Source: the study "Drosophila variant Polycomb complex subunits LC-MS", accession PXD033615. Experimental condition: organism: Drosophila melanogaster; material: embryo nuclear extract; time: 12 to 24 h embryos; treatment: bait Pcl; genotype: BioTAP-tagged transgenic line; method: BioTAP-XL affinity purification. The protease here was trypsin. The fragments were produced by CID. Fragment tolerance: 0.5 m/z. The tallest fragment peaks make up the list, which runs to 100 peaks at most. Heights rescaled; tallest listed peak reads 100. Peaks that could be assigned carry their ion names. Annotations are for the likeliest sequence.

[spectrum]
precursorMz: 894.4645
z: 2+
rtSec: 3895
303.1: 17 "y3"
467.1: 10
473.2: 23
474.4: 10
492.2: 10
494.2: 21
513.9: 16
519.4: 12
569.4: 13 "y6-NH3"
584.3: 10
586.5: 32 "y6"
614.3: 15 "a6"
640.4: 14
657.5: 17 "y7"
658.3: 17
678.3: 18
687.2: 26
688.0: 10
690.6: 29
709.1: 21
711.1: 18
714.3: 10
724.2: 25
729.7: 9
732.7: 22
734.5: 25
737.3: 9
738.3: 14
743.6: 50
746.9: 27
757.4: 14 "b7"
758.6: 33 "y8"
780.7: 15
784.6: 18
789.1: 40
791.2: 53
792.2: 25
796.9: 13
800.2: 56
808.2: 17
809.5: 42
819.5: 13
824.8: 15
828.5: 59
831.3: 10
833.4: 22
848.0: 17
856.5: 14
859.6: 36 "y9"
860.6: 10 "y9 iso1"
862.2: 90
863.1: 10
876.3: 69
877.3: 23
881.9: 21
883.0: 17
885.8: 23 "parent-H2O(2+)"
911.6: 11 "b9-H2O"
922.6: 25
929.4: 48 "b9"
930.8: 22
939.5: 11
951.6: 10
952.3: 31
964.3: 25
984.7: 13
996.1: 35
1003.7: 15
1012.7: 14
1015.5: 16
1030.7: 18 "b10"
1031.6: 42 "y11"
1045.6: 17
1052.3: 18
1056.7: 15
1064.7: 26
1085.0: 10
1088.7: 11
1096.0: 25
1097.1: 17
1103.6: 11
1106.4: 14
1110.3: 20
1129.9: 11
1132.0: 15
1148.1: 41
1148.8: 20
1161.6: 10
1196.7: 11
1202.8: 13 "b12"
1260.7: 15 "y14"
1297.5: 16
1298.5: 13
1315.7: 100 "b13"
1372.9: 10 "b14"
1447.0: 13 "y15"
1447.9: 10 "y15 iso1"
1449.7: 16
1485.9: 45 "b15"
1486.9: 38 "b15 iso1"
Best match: LVEWGGDTATTAIGLLGN
Certainty: 99%
Alternative assignments: none in contention
Molecular formula: C79H126N20O27; Monoisotopic mass: 1786.9101 Da; Error: +2.4 ppm; Intensity explained: 26%; Cleavages seen: 10 of 17